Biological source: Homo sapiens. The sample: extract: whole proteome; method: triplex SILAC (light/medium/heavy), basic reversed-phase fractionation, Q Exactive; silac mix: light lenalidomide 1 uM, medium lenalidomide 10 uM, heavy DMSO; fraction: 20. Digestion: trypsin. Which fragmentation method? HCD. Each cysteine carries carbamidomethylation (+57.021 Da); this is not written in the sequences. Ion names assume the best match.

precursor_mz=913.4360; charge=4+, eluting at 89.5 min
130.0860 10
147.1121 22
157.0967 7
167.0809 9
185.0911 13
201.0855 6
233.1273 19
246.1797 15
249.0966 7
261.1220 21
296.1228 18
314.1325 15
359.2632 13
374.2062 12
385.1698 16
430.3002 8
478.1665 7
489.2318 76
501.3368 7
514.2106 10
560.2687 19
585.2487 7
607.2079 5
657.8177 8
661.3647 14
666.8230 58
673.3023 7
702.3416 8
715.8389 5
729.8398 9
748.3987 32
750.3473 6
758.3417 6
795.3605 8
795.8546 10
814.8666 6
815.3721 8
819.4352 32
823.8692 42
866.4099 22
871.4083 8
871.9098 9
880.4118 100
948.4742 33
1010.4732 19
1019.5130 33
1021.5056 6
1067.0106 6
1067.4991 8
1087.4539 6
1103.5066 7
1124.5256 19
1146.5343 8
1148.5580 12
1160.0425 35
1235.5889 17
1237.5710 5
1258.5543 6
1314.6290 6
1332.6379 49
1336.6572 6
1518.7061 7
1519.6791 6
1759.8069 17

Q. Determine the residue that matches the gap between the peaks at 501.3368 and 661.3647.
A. Here the gap is 160.0279, a match for cysteine (C) with carbamidomethylation with its residue mass of 160.0306.

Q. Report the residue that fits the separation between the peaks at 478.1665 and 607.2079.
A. A difference of 129.0414 is observed; it matches glutamate (E), residue mass 129.0426.

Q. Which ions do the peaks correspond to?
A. 147.1121 = y1; 246.1797 = y2; 359.2632 = y3; 430.3002 = y4; 501.3368 = y5; 661.3647 = y6; 748.3987 = y7; 819.4352 = y8; 948.4742 = y9; 1019.5130 = y10; 1148.5580 = y11; 1235.5889 = y12; 1332.6379 = y13; 666.8230 = y13^2+; 702.3416 = y14^2+; 1518.7061 = y15; 249.0966 = b2; 478.1665 = b4; 607.2079 = b5; 1258.5543 = b10; 673.3023 = b11^2+; 729.8398 = b12^2+; 795.3605 = b13^2+; 823.8692 = b14^2+; 1759.8069 = b15; 880.4118 = b15^2+; 1010.4732 = b17^2+; 1067.0106 = b18^2+; 1124.5256 = b19^2+; 1160.0425 = b20^2+; 130.0860 = y1-NH3; 1314.6290 = y13-H2O; 657.8177 = y13-H2O^2+; 814.8666 = b14-H2O^2+; 871.4083 = b15-H2O^2+; 157.0967 = internal PS-CO; 167.0809 = internal PS-H2O; 185.0911 = internal PS; 201.0855 = internal EA; 233.1273 = internal PY-CO; 261.1220 = internal PY; 296.1228 = internal PSE-H2O; 314.1325 = internal PSE; 374.2062 = internal IPY; 385.1698 = internal APSE; 489.2318 = internal PYLD; 514.2106 = internal PSEAE; 560.2687 = internal PYLDA; 585.2487 = internal PSEAEA; 815.3721 = b14-H2O^2+ isotope; 871.9098 = b15-H2O^2+ isotope

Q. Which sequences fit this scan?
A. [Gln->pyro-Glu]-QHNDECKHLLSLMGIPYLDAPSEAEASCAALVK
P(correct): 99%

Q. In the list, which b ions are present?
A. b2, b4, b5, b10, b11, b12, b13, b14, b15, b17, b18, b19 and b20.

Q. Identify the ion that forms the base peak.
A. m/z 880.4118 is b15^2+: the first 15 residues (QHNDECKHLLSLMGI), charge 2+.

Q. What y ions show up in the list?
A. y1, y2, y3, y4, y5, y6, y7, y8, y9, y10, y11, y12, y13, y14 and y15.

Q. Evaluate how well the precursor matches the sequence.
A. The calculated m/z comes out at 913.4376, for an error of -1.8 ppm.